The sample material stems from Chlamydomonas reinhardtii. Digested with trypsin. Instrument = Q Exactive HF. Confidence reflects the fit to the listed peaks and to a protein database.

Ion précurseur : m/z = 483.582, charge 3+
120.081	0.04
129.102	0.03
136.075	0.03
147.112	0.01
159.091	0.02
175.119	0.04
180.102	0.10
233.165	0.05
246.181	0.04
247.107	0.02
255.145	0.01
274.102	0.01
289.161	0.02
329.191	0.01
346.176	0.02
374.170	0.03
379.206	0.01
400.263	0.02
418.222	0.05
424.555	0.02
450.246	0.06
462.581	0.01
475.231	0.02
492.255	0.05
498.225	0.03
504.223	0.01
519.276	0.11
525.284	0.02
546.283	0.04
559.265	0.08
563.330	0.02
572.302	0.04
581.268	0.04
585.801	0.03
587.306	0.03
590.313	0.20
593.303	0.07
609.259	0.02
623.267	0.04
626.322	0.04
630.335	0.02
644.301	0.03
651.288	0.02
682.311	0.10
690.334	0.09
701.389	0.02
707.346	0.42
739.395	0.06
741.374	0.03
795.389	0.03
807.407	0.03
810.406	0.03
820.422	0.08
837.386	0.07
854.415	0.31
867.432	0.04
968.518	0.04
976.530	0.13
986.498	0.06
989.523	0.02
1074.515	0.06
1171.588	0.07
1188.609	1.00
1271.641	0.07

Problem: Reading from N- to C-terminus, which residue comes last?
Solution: R, arginine.

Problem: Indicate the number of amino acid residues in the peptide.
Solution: It contains 12 residues.

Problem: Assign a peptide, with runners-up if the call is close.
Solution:
* LM[Oxidation]PDREQIAGFR, 0.99

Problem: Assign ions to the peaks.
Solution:
120.081: F immonium
175.119: y1
379.206: y3
450.246: y4
546.283: y9^2
563.330: y5
585.801: y10-18^2
820.422: y7
976.530: y8
1171.588: y10-17
1188.609: y10
1271.641: y11-64

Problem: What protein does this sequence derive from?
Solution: SPX domain-containing protein (CHLRE_09g402775v5, A0A2K3DF66), residues 570 to 581.

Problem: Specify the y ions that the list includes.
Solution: y1, y3, y4, y5, y7, y8, y9 and y10.